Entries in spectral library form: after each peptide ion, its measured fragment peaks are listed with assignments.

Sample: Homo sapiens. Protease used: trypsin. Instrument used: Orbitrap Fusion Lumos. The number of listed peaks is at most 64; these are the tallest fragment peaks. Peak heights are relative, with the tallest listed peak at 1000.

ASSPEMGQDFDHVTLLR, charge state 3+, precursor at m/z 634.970
157.096  131
159.091  113
175.119  248 "y1+"
185.092  107
199.107  192
199.180  523
211.107  95
215.138  85
227.102  274
227.175  277
228.098  151 "b3-H2O+"
229.117  120
230.309  75
243.134  144
247.107  80
249.160  78
260.197  90
268.165  81
274.119  78
275.102  146
277.156  124
292.130  102
293.113  103
296.125  194
310.212  100 "TLL-H2O internal"
317.224  86
328.226  96 "TLL internal"
344.165  92
358.149  81
369.729  91 "y6++"
370.238  116
376.188  86
403.157  106
407.263  79
409.223  92
421.171  107
487.217  87
502.233  74
502.333  245 "y4+"
505.223  76
524.245  85
553.272  291 "y14+++"
553.606  398 "y14+++ isotope"
558.301  95 "y9++"
595.285  218
601.403  248 "y5+"
616.269  147
650.836  418 "y11++"
694.255  139
716.356  511 "y12++"
738.461  230 "y6+"
758.348  772
771.872  146 "y13-H2O++"
780.872  240 "y13++"
829.408  205 "y14++"
853.489  202 "y7+"
871.429  334
883.401  154
942.466  255
1000.555  162 "y8+"
1043.515  1000
1115.586  116 "y9+"
1116.589  129 "y9+ isotope"
1300.668  135 "y11+"
Certainty: 99%

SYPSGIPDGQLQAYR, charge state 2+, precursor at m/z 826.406
136.075  27 "Imm-Y"
147.112  65
166.061  50
175.118  40 "y1+"
178.193  38
183.148  27
185.092  86
201.123  44
218.149  39
220.107  41
223.107  129 "a2+"
224.103  115 "PSG-H2O internal"
229.118  69
230.076  39
237.134  77
242.113  231 "PSG internal"
259.140  66
260.197  70
301.113  23 "DGQ internal"
327.203  299
343.162  24
355.198  135 "PSGI internal"
371.231  26
398.169  27 "PDGQ internal"
442.228  24
456.189  50
461.184  23
474.195  27 "b5-H2O+"
518.275  36
524.264  29 "y9++"
559.303  62
577.300  31
587.282  29 "b6-H2O+"
604.293  37
610.314  33
616.334  61
619.327  39
650.361  24 "y5+"
681.387  24
691.376  29
701.356  45 "y13++"
701.860  50 "y13++ isotope"
709.384  58
713.382  127
720.377  117
808.454  29
819.445  92
835.442  245 "y7+"
950.468  43 "y8+"
966.512  41
1008.536  24
1023.535  105
1030.497  32 "y9-NH3+"
1047.520  1000 "y9+"
1138.560  41
1160.605  27 "y10+"
1195.585  75
1217.624  69 "y11+"
1304.654  76 "y12+"
1310.604  44
1330.686  33
1401.707  86 "y13+"
1424.643  30
1539.676  27
Certainty: 99%

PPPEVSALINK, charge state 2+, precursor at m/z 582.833
110.071  494
120.080  380
126.054  81
129.101  358 "y1-H2O+"
130.086  128 "y1-NH3+"
136.075  372
147.112  270 "y1+"
157.133  146
159.091  120
165.101  89
169.133  92
175.118  141
185.127  86
185.164  92
195.111  63 "b2+"
197.128  115
199.107  86
199.180  72
213.086  81
213.158  63
226.118  158
244.165  74
261.156  127 "y2+"
263.129  120
278.152  143
285.155  64
327.168  70
342.129  149
368.171  410
384.187  249
396.166  1000
435.233  75
439.181  97
455.261  123
465.245  61
466.231  88
483.255  519
485.782  86 "y9++"
513.315  63
534.307  389 "y10++"
537.300  74
548.315  64
552.266  116
554.248  142
554.328  144
573.280  61
577.833  89
661.401  94
681.308  126
698.334  74
752.385  61
791.420  102 "b8+"
809.366  106
837.377  134
839.419  59
904.518  69 "b9+"
922.560  111
929.451  68
936.449  76
937.457  110
952.469  127
970.553  217 "y9+"
1067.602  67 "y10+"
1154.654  94
Certainty: 98%